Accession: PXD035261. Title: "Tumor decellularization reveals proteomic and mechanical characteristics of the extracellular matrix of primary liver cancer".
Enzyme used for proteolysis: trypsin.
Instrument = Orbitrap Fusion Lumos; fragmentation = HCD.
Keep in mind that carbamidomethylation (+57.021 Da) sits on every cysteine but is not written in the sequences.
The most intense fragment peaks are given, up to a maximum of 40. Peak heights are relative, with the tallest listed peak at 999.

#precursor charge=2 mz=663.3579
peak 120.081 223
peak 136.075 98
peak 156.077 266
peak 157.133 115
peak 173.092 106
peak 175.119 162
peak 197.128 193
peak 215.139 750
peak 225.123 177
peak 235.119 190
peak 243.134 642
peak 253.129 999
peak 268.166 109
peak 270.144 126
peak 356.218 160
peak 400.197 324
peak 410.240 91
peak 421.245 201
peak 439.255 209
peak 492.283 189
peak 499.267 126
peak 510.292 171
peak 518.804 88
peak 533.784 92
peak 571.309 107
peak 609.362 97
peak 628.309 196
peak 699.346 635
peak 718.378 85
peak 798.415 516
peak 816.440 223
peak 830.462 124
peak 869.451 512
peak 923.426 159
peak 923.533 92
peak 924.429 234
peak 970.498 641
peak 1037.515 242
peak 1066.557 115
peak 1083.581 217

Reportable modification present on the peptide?
No, none.

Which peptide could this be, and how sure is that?
ELLTAVAEVFPH (high)

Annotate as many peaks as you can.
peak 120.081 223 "imm F"
peak 136.075 98 "?"
peak 156.077 266 "y1"
peak 157.133 115 "?"
peak 173.092 106 "internal-TA"
peak 175.119 162 "?"
peak 197.128 193 "?"
peak 215.139 750 "a2"
peak 225.123 177 "b2-18"
peak 235.119 190 "y2-18"
peak 243.134 642 "b2"
peak 253.129 999 "y2"
peak 268.166 109 "?"
peak 270.144 126 "?"
peak 356.218 160 "b3"
peak 400.197 324 "y3"
peak 410.240 91 "?"
peak 421.245 201 "?"
peak 439.255 209 "b4-18"
peak 492.283 189 "?"
peak 499.267 126 "y4"
peak 510.292 171 "b5-18"
peak 518.804 88 "?"
peak 533.784 92 "?"
peak 571.309 107 "?"
peak 609.362 97 "b6-18"
peak 628.309 196 "y5"
peak 699.346 635 "y6"
peak 718.378 85 "?"
peak 798.415 516 "y7"
peak 816.440 223 "?"
peak 830.462 124 "?"
peak 869.451 512 "y8"
peak 923.426 159 "?"
peak 923.533 92 "?"
peak 924.429 234 "?"
peak 970.498 641 "y9"
peak 1037.515 242 "?"
peak 1066.557 115 "?"
peak 1083.581 217 "y10"

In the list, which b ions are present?
b2 and b3.